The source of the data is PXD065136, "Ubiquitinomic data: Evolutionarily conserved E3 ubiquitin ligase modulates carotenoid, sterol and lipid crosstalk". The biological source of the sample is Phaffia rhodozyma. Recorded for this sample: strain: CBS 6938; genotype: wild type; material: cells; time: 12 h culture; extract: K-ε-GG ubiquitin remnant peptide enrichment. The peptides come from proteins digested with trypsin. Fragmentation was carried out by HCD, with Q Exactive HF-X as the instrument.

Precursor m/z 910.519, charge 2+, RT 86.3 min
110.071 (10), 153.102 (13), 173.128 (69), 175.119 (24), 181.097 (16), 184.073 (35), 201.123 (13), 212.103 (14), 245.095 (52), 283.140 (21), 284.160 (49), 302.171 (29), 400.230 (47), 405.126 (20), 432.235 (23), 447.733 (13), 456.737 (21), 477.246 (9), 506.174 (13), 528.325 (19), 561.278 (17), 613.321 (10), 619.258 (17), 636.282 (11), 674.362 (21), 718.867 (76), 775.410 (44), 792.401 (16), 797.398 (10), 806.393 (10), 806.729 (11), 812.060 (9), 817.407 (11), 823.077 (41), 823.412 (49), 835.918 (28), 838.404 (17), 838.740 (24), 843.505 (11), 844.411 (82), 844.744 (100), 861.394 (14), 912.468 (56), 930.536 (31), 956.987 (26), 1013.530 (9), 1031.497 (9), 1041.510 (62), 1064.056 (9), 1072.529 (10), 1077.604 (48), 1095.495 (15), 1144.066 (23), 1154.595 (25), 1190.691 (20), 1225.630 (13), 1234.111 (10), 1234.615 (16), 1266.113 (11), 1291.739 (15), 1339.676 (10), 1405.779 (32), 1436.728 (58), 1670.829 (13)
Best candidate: STLINTLFSTTIKPQR - firm, 98%
Mods: none
Calculated monoisotopic mass: 1819.0203 Da
Matched intensity: 20%
Cleavages seen: 10 of 15
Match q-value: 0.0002
Protein: Cell division control gtp binding protein (A0A0F7SUG2)
Location: 116-131
Residues the ladder does not order: S1-L3, T10-I12, P14-Q15
Peak assignments: y1 (175.119), b3-H2O (284.160), b3 (302.171), y3 (400.230), y4 (528.325), b6-NH3 (613.321), y7 (843.505), y8 (930.536), y9 (1077.604), y10 (1190.691), y11 (1291.739), y12 (1405.779)